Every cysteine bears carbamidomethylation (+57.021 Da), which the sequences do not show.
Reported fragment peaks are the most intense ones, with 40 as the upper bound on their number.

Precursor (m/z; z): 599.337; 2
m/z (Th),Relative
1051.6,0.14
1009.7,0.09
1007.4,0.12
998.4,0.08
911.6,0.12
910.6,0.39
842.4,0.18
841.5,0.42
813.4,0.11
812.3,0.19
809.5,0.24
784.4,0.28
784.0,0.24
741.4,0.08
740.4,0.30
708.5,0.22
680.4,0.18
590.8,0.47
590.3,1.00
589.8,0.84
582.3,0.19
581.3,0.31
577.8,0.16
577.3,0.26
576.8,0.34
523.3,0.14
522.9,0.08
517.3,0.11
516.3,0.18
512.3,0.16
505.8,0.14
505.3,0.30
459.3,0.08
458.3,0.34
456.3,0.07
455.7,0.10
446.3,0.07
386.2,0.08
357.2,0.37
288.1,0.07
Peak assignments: 590.3 -> precursor-H2O^2; 841.5 -> b8; 910.6 -> y8; 357.2 -> y3; 458.3 -> y4; 740.4 -> b7; 505.3 -> y9^2; 809.5 -> y7; 708.5 -> y6; 842.4 -> b8+i; 1051.6 -> b10; 911.6 -> y8+i; 455.7 -> y8^2; 1009.7 -> y9; 459.3 -> y4+i; 741.4 -> b7+i; 288.1 -> b3
Possible sequences:
1. GMVTTHLTPIK - 99%
Mods: none
Calculated mass: 1196.6587 Da
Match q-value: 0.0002
Order not fixed by the main ion series: G1-M2, H6-L7, P9-I10

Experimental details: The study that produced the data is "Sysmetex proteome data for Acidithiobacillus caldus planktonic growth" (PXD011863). The origin of the sample is Acidithiobacillus caldus. Experimental condition: material: planktonic cells. Enzyme: trypsin. Spectrometer: LTQ Orbitrap Elite. Expect fragment mass errors of up to 0.5 m/z.